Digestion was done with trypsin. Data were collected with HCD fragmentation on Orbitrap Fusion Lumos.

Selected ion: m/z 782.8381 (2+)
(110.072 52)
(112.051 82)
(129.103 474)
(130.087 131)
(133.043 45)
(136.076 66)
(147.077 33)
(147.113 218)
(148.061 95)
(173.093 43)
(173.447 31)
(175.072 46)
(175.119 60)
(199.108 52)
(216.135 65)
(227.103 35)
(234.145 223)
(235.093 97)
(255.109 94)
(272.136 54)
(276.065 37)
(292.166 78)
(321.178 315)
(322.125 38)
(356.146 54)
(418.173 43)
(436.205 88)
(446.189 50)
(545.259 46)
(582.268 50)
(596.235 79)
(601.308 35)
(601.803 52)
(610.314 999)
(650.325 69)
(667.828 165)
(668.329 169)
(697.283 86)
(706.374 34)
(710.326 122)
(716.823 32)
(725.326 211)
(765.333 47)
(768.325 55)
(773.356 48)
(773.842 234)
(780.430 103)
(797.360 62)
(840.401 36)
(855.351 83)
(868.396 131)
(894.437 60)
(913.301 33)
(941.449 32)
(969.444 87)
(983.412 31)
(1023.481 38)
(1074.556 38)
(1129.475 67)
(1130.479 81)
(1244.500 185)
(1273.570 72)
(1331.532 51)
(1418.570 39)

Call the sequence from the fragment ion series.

The neutral mass of the precursor (m/z 782.8381, 2+) is 1563.662 Da.

y series, reading in from the C-terminus, initial value water plus a proton (19.018):
y1 147.113: +128.095 = K
y2 234.145: +87.032 = S
y3 321.178: +87.033 = S
y4 436.205: +115.027 = D
y5 596.235: +160.030 = C(+57.02)
y6 697.283: +101.048 = T
y7 768.325: +71.042 = A
y8 855.351: +87.026 = S
y9 983.412: +128.061 = Q
y10 1130.479: +147.067 = F
Intact peptide (MH+) less the final y ion: 434.19 = a gap, not read here

In the b series, reading runs from the N-terminus and begins at a proton (1.007):
b2 272.136: +271.129 = maybe D + R; order not shown
b4 582.268: +310.132 = maybe F + Y; order not shown
b5 710.326: +128.058 = Q
b6 797.360: +87.034 = S
b7 868.396: +71.036 = A
b8 969.444: +101.048 = T
b9 1129.475: +160.031 = C(+57.02)
b10 1244.500: +115.025 = D
b11 1331.532: +87.032 = S
b12 1418.570: +87.038 = S
Subtracting water and the last b ion from MH+: 128.09 = K

From b 272.136, y 1130.479 and the neutral mass: 163.06 = Y

Sequence with mass gaps: <271.129>YFQSATC[Carbamidomethyl]DSSK.

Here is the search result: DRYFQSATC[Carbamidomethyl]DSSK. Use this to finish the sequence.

271.129 Da is DR, whose residues add up to 271.128.
Its calculated mass is 1563.662 Da, and the precursor gives 1563.662.

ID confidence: 0.99
Ions assigned:
129.103 y(1)-H2O
130.087 y(1)-NH3
133.043 C(cam) immonium
136.076 Y immonium
147.077 internal SS-CO
147.113 y(1)
173.093 internal AT
175.072 internal SS
216.135 y(2)-H2O
234.145 y(2)
255.109 b(2)-NH3
272.136 b(2)
276.065 internal C[Carbamidomethyl]D
321.178 y(3)
418.173 b(3)-NH3
436.205 y(4)
582.268 b(4)
596.235 y(5)
697.283 y(6)
710.326 b(5)
725.326 y(12)++
768.325 y(7)
773.842 p-H2O++
797.360 b(6)
840.401 a(7)
855.351 y(8)
868.396 b(7)
941.449 a(8)
969.444 b(8)
983.412 y(9)
1129.475 b(9)
1130.479 y(10)
1244.500 b(10)
1331.532 b(11)
1418.570 b(12)